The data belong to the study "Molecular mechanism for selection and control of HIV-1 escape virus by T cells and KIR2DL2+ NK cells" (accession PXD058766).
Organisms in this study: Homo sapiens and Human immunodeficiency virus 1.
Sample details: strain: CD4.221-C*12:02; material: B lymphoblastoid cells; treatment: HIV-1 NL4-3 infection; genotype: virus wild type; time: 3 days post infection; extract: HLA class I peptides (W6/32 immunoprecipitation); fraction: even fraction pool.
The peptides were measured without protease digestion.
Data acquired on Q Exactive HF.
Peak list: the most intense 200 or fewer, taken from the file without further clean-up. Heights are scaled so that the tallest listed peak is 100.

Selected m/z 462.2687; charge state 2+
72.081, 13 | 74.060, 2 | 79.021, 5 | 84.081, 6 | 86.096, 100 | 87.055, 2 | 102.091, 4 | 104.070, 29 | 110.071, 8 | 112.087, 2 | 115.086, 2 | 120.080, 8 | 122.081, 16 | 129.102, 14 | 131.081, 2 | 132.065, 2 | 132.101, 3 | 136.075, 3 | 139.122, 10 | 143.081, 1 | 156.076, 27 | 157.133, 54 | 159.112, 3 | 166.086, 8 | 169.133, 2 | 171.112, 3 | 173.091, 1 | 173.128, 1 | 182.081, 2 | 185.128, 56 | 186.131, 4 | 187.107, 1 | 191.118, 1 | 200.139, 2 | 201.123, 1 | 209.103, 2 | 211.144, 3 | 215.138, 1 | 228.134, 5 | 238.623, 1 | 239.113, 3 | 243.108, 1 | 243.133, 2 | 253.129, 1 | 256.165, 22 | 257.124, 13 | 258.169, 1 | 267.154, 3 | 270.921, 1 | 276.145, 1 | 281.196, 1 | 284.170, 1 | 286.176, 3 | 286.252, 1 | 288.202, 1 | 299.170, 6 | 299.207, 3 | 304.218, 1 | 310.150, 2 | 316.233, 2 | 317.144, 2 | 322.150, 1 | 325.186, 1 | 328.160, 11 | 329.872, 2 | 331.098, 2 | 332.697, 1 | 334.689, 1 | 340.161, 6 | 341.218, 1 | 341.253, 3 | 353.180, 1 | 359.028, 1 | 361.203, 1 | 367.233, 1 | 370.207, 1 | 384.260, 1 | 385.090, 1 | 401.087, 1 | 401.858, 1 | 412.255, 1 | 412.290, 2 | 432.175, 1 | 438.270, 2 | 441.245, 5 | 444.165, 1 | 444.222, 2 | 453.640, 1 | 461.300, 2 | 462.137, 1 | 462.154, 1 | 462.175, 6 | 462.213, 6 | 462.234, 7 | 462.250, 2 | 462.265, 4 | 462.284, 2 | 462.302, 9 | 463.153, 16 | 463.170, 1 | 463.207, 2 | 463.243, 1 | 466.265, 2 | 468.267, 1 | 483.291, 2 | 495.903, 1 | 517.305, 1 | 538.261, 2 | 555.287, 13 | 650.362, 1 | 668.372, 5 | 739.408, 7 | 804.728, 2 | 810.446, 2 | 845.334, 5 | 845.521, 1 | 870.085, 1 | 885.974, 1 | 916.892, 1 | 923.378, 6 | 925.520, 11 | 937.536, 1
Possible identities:
* LAALNIATH 99%
Theoretical neutral mass: 922.5236 Da | From protein: tRNA (cytidine(32)/guanosine(34)-2'-O)-methyltransferase (FTSJ1, Q9UET6) | Measured neutral mass: 922.523 Da | Stretches of unproven order: none
Annotation:
156.08: y1+
257.12: y2+
328.16: y3+
441.25: y4+
555.29: y5+
668.37: y6+
334.69: y6++
739.41: y7+
370.21: y7++
810.45: y8+
185.13: b2+
256.17: b3+
483.29: b5+
239.11: y2-H2O+
310.15: y3-H2O+
538.26: y5-NH3+
650.36: y6-H2O+
361.20: y7-H2O++
466.27: b5-NH3+
157.13: a2+
462.27: prec++
115.09: int(AA-CO)
143.08: int(AA)
173.09: int(AT)
200.14: int(LN-CO)
228.13: int(LN)
286.18: int(IAT)
299.17: int(ALN)
341.22: int(LNI)
412.26: int(ALNI)
74.06: T immonium
86.10: L/I immonium
87.06: N immonium
110.07: H immonium
186.13: b2+ isotope